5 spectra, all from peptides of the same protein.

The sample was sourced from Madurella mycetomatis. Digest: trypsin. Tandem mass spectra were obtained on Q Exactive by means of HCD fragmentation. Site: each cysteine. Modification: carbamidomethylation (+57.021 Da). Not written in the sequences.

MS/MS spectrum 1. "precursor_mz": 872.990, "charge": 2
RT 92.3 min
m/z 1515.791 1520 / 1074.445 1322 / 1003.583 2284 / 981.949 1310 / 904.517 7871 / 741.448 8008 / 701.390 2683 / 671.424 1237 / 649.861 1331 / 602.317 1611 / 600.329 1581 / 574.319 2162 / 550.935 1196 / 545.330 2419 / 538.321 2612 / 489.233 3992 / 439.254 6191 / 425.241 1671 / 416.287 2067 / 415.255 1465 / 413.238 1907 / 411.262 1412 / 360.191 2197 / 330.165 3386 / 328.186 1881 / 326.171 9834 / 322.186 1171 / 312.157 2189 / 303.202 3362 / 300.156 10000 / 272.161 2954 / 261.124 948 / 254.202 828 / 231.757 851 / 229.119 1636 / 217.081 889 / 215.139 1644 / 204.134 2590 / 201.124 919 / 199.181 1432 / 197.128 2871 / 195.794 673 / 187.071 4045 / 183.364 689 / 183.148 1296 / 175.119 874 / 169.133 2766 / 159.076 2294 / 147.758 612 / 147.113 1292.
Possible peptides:
1. DAILTDLVYPVEIVGK	0.99
Assigned peaks:
147.113,y1
159.076,a2
169.133,PV-CO internal
187.071,b2
197.128,PV internal
201.124,DL-CO internal
204.134,y2
215.139,LT internal
217.081,TD internal
229.119,DL internal
261.124,YP internal
272.161,a3
300.156,b3
303.202,y3
312.157,LTD-H2O internal
326.171,PVE internal
328.186,DLV internal
330.165,LTD internal
360.191,VYP internal
413.238,b4
416.287,y4
439.254,PVEI internal
489.233,YPVE internal
538.321,PVEIV internal
545.330,y5
741.448,y7
904.517,y8
1003.583,y9

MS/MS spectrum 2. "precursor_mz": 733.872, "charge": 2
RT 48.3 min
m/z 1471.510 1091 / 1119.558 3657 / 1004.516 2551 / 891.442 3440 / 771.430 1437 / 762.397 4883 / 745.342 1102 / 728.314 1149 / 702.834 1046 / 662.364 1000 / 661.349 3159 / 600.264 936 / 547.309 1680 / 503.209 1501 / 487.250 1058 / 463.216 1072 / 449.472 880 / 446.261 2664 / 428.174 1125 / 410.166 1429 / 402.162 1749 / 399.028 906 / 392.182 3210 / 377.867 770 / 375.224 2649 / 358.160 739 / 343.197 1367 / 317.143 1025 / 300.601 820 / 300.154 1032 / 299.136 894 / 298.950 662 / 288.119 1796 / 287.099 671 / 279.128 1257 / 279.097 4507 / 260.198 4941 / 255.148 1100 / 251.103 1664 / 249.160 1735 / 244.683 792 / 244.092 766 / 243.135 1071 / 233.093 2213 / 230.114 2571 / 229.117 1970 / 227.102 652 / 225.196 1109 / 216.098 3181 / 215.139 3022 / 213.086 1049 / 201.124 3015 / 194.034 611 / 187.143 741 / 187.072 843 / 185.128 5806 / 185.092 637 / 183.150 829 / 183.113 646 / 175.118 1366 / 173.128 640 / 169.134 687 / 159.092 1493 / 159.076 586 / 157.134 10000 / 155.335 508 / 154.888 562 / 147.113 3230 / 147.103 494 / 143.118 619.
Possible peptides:
1. ALYDLETNTADLK	0.99
Assigned peaks:
147.113,y1
157.134,a2
159.076,AD-CO internal
185.128,b2
187.072,AD internal
201.124,DL-CO internal
215.139,LE-CO internal
216.098,TN internal
229.117,DL internal
243.135,LE internal
251.103,YD-CO internal
260.198,y2
279.097,YD internal
288.119,TAD internal
299.136,TNT-H2O internal
300.154,ADL internal
317.143,TNT internal
358.160,DLE internal
375.224,y3
392.182,LYD internal
402.162,NTAD internal
446.261,y4
463.216,b4
547.309,y5
661.349,y6
762.397,y7
891.442,y8
1004.516,y9
1119.558,y10

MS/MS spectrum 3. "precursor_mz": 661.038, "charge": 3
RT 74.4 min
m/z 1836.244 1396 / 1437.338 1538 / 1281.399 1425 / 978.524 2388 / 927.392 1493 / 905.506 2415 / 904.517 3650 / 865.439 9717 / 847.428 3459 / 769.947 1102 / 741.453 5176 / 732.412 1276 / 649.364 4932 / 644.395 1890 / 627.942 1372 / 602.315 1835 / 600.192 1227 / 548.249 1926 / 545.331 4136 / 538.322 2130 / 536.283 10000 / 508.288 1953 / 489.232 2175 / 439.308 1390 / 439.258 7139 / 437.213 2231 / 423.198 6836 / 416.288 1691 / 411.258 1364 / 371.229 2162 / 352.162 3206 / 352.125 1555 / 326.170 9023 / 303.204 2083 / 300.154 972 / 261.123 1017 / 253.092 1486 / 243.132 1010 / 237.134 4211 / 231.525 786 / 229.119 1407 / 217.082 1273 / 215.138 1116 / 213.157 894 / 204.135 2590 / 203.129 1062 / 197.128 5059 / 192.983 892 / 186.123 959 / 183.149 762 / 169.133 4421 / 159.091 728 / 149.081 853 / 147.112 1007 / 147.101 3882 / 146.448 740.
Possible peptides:
1. VHDAILTDLVYPVEIVGK	0.99
Assigned peaks:
147.112,y1
169.133,PV-CO internal
186.123,y2-H2O
197.128,PV internal
204.135,y2
215.138,LT internal
217.082,TD internal
229.119,DL internal
237.134,b2
243.132,EI internal
253.092,HD internal
261.123,YP internal
300.154,DAI internal
303.204,y3
326.170,PVE internal
352.162,b3
371.229,y7++
416.288,y4
423.198,b4
437.213,HDAI internal
439.258,PVEI internal
489.232,YPVE internal
508.288,a5
536.283,b5
538.322,PVEIV internal
545.331,y5
644.395,y6
649.364,b6
732.412,b7-H2O
741.453,y7
847.428,b8-H2O
865.439,b8
904.517,y8
978.524,b9

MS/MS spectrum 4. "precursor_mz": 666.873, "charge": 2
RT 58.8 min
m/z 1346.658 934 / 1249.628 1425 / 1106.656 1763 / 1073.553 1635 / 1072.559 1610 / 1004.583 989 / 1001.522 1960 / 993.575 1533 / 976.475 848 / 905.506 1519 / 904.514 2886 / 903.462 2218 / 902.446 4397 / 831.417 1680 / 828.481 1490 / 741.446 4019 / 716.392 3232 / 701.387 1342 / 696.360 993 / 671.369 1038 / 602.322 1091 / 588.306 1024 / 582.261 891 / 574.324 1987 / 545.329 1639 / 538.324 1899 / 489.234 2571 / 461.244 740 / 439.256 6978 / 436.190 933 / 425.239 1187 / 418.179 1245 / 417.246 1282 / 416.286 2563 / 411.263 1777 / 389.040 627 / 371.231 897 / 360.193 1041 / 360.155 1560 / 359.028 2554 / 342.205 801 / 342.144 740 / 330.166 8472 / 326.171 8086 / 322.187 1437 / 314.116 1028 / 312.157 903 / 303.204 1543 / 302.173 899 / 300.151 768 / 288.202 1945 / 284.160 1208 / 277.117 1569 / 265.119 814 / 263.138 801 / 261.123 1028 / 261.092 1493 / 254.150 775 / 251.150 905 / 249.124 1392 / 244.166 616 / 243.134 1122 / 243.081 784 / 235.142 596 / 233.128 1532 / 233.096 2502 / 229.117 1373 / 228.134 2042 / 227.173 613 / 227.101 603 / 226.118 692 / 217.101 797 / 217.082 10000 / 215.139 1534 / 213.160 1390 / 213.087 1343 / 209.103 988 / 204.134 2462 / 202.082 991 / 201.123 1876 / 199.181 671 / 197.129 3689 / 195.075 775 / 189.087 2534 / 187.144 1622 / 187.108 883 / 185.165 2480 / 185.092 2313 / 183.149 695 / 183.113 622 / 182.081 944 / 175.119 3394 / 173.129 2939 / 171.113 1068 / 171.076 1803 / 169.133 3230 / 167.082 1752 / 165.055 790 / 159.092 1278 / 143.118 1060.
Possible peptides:
1. TDLVYPVEIVGK	0.99
Assigned peaks:
187.108,y2-NH3
189.087,a2
204.134,y2
217.082,b2
302.173,a3
303.204,y3
312.157,b3-H2O
326.171,PVE internal
330.166,b3
342.205,VEI internal
360.193,VYP internal
371.231,y7++
416.286,y4
439.256,PVEI internal
489.234,YPVE internal
538.324,PVEIV internal
545.329,y5
741.446,y7
904.514,y8

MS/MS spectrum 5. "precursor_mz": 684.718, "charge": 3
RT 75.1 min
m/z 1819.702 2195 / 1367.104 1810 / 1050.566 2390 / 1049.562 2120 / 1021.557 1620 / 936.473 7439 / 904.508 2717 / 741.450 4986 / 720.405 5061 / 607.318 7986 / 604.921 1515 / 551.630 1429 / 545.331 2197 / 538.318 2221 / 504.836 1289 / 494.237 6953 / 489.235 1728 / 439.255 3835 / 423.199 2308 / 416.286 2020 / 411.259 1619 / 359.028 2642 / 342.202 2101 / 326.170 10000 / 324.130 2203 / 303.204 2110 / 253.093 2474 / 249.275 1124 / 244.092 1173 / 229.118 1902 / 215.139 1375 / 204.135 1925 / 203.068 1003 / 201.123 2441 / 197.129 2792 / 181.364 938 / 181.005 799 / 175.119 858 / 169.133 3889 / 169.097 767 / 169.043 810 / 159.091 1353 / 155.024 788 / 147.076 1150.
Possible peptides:
1. AVHDAILTDLVYPVEIVGK	0.99
Assigned peaks:
169.133,PV-CO internal
197.129,PV internal
201.123,DL-CO internal
204.135,y2
215.139,LT internal
229.118,DL internal
253.093,HD internal
303.204,y3
324.130,HDA internal
326.170,PVE internal
342.202,VEI internal
416.286,y4
423.199,b4
439.255,PVEI internal
489.235,YPVE internal
494.237,b5
545.331,y5
607.318,b6
720.405,b7
741.450,y7
904.508,y8
936.473,b9
1049.562,b10
1050.566,b10 M+1

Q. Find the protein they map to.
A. 40S ribosomal protein S7 (MMYC01_201837, A0A175WDV5).

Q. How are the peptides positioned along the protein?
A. ALYDLETNTADLK (29-41), AVHDAILTDLVYPVEIVGK (130-148), VHDAILTDLVYPVEIVGK (131-148), DAILTDLVYPVEIVGK (133-148), TDLVYPVEIVGK (137-148).

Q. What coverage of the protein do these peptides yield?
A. They cover 16% of the protein, 32 of its 203 residues.